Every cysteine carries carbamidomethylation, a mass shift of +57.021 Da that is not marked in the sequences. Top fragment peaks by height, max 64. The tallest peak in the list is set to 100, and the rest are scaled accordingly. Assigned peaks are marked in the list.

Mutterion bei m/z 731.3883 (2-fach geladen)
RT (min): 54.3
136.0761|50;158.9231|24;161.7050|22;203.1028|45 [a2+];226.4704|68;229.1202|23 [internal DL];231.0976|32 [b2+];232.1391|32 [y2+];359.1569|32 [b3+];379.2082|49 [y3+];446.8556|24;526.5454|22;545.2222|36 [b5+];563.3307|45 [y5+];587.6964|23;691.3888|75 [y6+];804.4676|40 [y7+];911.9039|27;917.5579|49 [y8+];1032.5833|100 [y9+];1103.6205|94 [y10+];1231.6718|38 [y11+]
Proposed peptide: TEQADLLQALFGR (prob. 99%)
PTMs: none; Monoisotopic mass: 1460.7623 Da; Error: -0.2 ppm; Matched intensity: 73%; Backbone bonds with an ion: 9 of 12; Measured neutral mass: 1460.762 Da; Residues the ladder does not order: T1-E2, A9-L10, G12-R13

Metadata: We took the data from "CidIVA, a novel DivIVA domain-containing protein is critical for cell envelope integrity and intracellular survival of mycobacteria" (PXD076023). The sample: organism: Mycobacterium smegmatis; material: cell lysate immunoprecipitate; treatment: anti-FLAG pull-down; time: 12 h growth. The digest was prepared with trypsin. Spectra from orbitrap, fragmentation method HCD.